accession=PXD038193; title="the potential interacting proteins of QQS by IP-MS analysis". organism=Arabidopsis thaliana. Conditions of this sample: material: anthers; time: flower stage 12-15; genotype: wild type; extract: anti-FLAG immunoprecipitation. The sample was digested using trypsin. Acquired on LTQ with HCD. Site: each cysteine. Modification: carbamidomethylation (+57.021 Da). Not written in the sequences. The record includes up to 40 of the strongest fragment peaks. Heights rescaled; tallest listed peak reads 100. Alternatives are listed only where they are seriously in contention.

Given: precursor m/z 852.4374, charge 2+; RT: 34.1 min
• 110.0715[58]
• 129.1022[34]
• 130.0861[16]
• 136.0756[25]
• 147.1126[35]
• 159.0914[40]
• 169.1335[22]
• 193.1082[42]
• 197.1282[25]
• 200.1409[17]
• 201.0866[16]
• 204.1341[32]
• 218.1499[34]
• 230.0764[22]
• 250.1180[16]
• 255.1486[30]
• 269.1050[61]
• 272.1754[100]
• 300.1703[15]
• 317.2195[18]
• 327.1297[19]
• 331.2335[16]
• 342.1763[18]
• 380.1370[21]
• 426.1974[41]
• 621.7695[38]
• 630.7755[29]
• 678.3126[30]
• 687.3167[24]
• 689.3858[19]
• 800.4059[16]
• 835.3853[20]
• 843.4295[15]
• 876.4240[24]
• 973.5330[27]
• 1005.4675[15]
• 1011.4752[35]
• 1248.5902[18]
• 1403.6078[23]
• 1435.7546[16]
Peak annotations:
110.07,immonium H
129.10,y1-H2O
130.09,y1-NH3
136.08,immonium Y
147.11,y1
200.14,y2-H2O
218.15,y2
269.11,b2
331.23,y3
380.14,b3-H2O
621.77,b11-H2O^2+
630.78,b11^2+
678.31,b12-H2O^2+
687.32,b12^2+
843.43,precursor-H2O^2+
1435.75,y13
Rank 1: HMEGFGVHTYTLIAK 0.90
Modifications: none
Formula: C78H118N20O21S
Precursor mass error: +5.9 ppm
Explained intensity: 42%
Bonds covered: 5 of 14
Precursor neutral mass: 1702.860 Da